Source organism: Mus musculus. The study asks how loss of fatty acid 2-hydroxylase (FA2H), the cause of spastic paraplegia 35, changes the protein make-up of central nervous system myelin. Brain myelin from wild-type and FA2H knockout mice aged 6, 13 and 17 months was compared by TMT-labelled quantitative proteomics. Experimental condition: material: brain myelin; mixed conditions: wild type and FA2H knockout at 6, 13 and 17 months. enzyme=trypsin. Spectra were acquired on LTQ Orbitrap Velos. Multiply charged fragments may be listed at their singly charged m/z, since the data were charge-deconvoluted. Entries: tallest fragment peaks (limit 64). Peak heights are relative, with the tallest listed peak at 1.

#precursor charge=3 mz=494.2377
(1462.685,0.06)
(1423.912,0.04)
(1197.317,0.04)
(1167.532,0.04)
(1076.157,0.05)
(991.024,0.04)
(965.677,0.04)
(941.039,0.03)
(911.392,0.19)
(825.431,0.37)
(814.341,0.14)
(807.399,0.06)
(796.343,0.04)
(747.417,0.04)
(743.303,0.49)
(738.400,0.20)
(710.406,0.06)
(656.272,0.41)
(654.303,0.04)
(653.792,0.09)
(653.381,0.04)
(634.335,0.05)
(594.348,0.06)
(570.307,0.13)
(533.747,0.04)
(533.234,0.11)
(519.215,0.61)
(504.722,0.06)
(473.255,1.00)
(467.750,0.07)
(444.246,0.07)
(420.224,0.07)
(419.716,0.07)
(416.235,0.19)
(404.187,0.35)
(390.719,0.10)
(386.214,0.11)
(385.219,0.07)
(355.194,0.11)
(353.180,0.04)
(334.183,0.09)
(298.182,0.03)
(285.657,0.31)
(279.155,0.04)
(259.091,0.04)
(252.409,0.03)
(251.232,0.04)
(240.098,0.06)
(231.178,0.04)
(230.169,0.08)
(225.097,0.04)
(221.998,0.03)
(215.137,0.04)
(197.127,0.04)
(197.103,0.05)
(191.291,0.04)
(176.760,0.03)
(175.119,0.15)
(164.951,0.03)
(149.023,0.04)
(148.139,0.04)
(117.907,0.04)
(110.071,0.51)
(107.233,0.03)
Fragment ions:
110.071 Imm-H
175.119 y1
197.103 int(SH-CO)
225.097 int(SH)
230.169 tag ion
353.180 int(PPAS)
404.187 y4
416.235 b2
473.255 b3
504.722 y10++
519.215 y5
533.234 y11++
570.307 b4
653.792 b12++
656.272 y6
710.406 a6
738.400 b6
743.303 y7
814.341 y8
825.431 b7
911.392 y9
Suggested sequence: [TMT6plex]-ADGPPASHDGGDR
P(correct): 99%
PTMs: a TMT 6/10/11-plex tag on the N-terminus; Intensity explained: 68%; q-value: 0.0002; Protein match: TBC1 domain family member 10B (Tbc1d10b, Q8BHL3); Organism: Mus musculus; Measured neutral mass: 1479.691 Da; Residues whose order the peaks leave open: A1-D2, G10-D12